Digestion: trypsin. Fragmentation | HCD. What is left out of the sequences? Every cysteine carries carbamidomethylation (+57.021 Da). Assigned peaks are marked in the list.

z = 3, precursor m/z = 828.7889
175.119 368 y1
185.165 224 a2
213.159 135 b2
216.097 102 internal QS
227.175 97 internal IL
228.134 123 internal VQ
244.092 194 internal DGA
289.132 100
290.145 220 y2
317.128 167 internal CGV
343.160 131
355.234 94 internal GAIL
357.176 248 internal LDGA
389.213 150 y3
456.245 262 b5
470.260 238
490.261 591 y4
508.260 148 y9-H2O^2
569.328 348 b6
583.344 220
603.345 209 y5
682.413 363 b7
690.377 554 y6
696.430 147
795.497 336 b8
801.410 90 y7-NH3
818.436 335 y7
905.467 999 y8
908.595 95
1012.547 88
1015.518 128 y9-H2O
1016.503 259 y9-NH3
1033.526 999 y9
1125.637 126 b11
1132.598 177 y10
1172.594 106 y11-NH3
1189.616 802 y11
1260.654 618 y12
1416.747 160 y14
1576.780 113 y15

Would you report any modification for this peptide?
Nope.

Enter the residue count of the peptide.
It contains 24 residues.

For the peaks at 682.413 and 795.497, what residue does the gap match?
Gap: 113.084 | Match: leucine or isoleucine (L/I) | Residue mass: 113.084

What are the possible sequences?
  VLDGAILLLCGVAGVQSQSITVDR (99%)

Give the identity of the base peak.
Peak m/z 905.467 -> y8: the last 8 residues (SQSITVDR), charge 1+.

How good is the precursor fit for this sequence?
Expected m/z 828.7879; deviation +1.3 ppm.

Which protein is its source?
Elongation factor G 2 (fusA2, Q6MP77, Bdellovibrio bacteriovorus), residues 101 to 124.

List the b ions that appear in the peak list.
b2, b5, b6, b7, b8 and b11.